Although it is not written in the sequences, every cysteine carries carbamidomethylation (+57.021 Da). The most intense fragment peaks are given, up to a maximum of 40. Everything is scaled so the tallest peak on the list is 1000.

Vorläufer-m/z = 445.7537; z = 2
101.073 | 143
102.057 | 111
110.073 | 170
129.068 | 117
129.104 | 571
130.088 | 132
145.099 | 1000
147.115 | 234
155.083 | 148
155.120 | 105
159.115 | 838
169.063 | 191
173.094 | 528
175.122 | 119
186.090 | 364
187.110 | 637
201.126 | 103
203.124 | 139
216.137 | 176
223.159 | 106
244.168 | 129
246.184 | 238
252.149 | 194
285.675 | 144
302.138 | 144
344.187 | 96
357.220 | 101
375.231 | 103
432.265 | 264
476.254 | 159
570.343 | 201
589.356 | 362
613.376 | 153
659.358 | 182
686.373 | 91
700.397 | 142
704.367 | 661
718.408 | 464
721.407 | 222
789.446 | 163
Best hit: TAETIEVK
Posterior probability: 0.99
Modifications: none
Calculated monoisotopic mass: 889.4757 Da
Error: +19.3 ppm
Backbone bonds with an ion: 6 of 7
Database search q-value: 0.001
Neutral mass: 889.493 Da
Identified fragments:
y1+	147.115
y2+	246.184
y3+	375.231
y6+	718.408
y7+	789.446
b2+	173.094
b3+	302.138
y1-H2O+	129.104
y1-NH3+	130.088
y3-H2O+	357.220
y6-H2O+	700.397
b2-H2O+	155.083
a2+	145.099
internal-ETI	344.187
immonium E	102.057

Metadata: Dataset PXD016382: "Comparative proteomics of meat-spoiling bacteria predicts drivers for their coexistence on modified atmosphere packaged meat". Enzyme: trypsin. Instrument = Q Exactive HF-X; fragmentation = HCD.